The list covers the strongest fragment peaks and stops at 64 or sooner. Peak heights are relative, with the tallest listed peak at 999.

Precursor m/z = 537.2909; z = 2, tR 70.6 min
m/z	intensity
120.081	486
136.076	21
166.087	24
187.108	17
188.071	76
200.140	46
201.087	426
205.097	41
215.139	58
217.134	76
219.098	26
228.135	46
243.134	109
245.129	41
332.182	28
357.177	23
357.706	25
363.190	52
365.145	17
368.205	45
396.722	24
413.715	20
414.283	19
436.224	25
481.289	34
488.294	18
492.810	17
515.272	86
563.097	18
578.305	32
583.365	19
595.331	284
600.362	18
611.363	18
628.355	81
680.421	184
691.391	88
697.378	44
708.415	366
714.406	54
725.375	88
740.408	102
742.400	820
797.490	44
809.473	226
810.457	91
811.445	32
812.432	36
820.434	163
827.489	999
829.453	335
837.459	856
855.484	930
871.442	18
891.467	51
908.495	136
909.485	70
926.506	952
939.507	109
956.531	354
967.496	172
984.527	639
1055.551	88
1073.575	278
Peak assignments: 219.098 y2, 332.182 y3, 829.453 y7, 926.506 y8, 245.129 b2, 515.272 b4, 628.355 b5, 742.400 b6, 855.484 b7, 984.527 b8, 201.087 y2-H2O, 811.445 y7-H2O, 812.432 y7-NH3, 908.495 y8-H2O, 909.485 y8-NH3, 725.375 b6-NH3, 363.190 b6-NH3++, 967.496 b8-NH3, 217.134 a2, 600.362 a5, 714.406 a6, 827.489 a7, 956.531 a8, 1073.575 p, 200.140 int(LN-CO), 215.139 int(LE-CO), 228.135 int(LN), 243.134 int(LE), 357.177 int(NLE), 368.205 int(PNR), 481.289 int(PNRL), 595.331 int(PNRLN), 708.415 int(PNRLNL), 120.081 immonium F
Candidates:
1) FPNRLNLEA | very high
Molecular formula: C48H76N14O14; Bonds covered: 7 of 8

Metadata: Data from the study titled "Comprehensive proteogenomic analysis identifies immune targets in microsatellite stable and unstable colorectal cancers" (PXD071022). Organism(s): Homo sapiens. These peptides were analyzed without prior protease digestion. Instrument | Orbitrap Ascend.